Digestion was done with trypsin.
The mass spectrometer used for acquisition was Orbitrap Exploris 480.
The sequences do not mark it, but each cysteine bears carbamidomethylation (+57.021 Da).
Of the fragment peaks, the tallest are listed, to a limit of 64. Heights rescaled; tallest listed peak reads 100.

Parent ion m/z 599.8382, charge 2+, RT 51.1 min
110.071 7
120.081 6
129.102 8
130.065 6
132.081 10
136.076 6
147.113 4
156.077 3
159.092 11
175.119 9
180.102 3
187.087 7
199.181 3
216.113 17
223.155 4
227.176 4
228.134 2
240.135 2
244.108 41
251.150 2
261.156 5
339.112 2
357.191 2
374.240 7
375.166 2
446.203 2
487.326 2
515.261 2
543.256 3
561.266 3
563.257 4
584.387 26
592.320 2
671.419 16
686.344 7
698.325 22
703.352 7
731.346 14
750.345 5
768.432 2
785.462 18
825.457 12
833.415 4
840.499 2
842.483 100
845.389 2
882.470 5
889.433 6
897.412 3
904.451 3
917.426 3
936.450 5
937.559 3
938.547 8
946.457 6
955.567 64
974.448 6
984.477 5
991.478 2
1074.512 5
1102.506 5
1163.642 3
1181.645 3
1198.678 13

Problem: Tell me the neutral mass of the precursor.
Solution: A neutral mass of 1197.662 Da follows from (m/z − 1.00728) × 2.

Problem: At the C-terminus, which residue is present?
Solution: Arginine (R)

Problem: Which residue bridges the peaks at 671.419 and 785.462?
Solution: A difference of 114.043 is observed; it matches asparagine (N), residue mass 114.043.

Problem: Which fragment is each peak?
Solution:
| m/z | ion |
|---|---|
| 175.12 | y1 +R |
| 584.39 | y5 |
| 671.42 | y6 +S |
| 785.46 | y7 +N |
| 842.48 | y8 +G |
| 955.57 | y9 +L |
| 244.11 | b2 +GW |
| 357.19 | b3 +L |
| 768.43 | y7-NH3 |
| 825.46 | y8-NH3 |
| 937.56 | y9-H2O |
| 938.55 | y9-NH3 |
| 216.11 | a2 |
| 159.09 | imm(W) |

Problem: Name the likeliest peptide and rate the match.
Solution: GWLGNSPALKR
Confidence: confident

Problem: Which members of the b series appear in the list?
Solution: b2 and b3.

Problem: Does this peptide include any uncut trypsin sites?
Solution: Number missed: 1, directly after K10.